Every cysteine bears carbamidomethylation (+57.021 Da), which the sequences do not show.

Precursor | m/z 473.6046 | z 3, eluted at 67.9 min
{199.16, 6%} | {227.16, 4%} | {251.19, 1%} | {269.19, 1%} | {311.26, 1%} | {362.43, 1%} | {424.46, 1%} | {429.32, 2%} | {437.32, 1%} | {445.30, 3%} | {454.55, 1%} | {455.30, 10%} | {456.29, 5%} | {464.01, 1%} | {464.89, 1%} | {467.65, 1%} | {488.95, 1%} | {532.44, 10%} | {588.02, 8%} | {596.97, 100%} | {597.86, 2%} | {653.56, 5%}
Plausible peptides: {"LIESEAVFNIKR": "highly likely"}
Modified residues: none; Formula: C64H107N17O19; Theoretical neutral mass: 1417.7929 Da; Share of listed intensity explained: 81%; Bond coverage: 4 of 11; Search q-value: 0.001; Protein match: DNA-directed RNA polymerase subunit beta' (rpoC, O51349); Observed mass: 1417.792 Da; Order not shown by the fragments: S4-F8, N9-R12
Ions assigned: 199.16 -> a_2+, 227.16 -> b_2+, 445.30 -> b_8++, 532.44 -> y_9++, 588.02 -> y_10-H2O++, 596.97 -> y_10++, 653.56 -> y_11++

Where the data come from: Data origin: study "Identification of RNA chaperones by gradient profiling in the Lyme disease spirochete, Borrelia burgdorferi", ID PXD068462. The sample was sourced from Borreliella burgdorferi. Conditions of this sample: run type: fraction series; strain: B31-5A4; material: cell lysate; medium: BSK-II medium; extract: glycerol gradient 10-40% fraction; fraction: fraction 5. Enzyme: trypsin. Instrument: LTQ Orbitrap Velos; fragmentation: CID. Low-resolution MS/MS; allow 0.5 m/z on fragment masses.